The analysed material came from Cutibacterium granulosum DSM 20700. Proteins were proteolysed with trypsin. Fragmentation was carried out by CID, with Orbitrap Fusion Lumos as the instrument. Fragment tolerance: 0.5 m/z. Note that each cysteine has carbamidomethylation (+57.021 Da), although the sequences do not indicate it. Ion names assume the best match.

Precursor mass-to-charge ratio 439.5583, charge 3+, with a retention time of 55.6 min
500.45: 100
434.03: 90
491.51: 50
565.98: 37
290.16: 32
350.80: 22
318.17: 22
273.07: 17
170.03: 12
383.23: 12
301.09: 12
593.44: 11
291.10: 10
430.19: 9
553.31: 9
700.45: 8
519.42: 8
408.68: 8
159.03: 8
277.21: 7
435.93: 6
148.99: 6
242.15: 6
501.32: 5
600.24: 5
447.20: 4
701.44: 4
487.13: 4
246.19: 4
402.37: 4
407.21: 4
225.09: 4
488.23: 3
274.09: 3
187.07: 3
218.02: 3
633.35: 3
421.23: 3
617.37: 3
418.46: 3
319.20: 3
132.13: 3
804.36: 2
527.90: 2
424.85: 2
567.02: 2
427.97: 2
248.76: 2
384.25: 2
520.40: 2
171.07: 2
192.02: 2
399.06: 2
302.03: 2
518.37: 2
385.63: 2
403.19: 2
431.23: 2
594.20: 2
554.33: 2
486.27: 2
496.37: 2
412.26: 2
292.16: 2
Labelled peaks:
m/z 246.19: y2
m/z 383.23: y3
m/z 553.31: y5
m/z 277.21: y5++
m/z 700.45: y6
m/z 350.80: y6++
m/z 435.93: y8++
m/z 500.45: y9++
m/z 565.98: y10++
m/z 318.17: b2
m/z 447.20: b3
m/z 617.37: b5
m/z 491.51: y9-H2O++
m/z 290.16: a2
m/z 434.03: precursor-H2O+++
m/z 384.25: y3 13C
m/z 554.33: y5 13C
m/z 701.44: y6 13C
Peptide: WMEGIFGLHAR
Conf.: almost certain, 99%
Other contenders: -
PTMs: none
Molecular formula: C61H89N17O14S
Calculated mass: 1315.6496 Da
Mass error: +2.7 ppm
Explained intensity: 68%
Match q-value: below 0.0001
Precursor neutral mass: 1315.653 Da